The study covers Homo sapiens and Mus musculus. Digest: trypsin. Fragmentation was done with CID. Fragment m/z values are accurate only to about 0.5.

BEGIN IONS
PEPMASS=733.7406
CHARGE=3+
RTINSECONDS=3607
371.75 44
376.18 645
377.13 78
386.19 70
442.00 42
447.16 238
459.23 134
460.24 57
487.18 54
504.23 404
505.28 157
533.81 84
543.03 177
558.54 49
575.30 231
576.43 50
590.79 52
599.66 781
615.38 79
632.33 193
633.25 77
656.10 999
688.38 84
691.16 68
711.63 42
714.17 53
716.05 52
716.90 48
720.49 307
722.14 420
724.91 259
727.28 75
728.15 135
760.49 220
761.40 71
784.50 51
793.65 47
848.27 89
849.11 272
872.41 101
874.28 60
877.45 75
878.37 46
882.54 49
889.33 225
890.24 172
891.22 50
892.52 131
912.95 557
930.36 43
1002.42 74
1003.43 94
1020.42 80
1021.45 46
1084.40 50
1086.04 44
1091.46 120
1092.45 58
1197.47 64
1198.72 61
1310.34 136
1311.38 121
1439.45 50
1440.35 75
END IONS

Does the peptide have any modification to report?
Yes. Modification(s): a TMT 6/10/11-plex tag on the N-terminus and a TMT 6/10/11-plex tag on K17.

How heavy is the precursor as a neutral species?
Mass (neutral) 2198.200 Da, computed as (m/z − 1.00728) × 3.

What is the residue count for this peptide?
It has 17 residues.

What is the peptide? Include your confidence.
{"[TMT6plex]-AASPPASASDLIEQQQK[TMT6plex]": "99%"}

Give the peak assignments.
656.10 -> b12²⁺, 599.66 -> b11²⁺, 376.18 -> y1, 912.95 -> b16²⁺, 504.23 -> y2, 720.49 -> b13²⁺, 889.33 -> y5, 760.49 -> y4, 632.33 -> y3, 543.03 -> b10²⁺, 505.28 -> y2 13C, 459.23 -> b3, 872.41 -> y5-NH3, 848.27 -> b15²⁺, 533.81 -> b10-H2O²⁺, 615.38 -> y3-NH3, 377.13 -> y1 13C, 633.25 -> y3 13C, 1002.42 -> y6, 761.40 -> y4 13C, 1197.47 -> b11, 460.24 -> b3 13C, 487.18 -> y2-NH3, 784.50 -> b14²⁺, 1084.40 -> b10, 882.54 -> b8

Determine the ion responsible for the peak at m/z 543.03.
The peak at m/z 543.03 is assigned to b10²⁺, which represents the first 10 residues (AASPPASASD), charge 2+.

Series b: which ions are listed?
b3, b8, b10, b11, b12, b13, b14, b15 and b16.

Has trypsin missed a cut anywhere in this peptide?
No missed cleavages.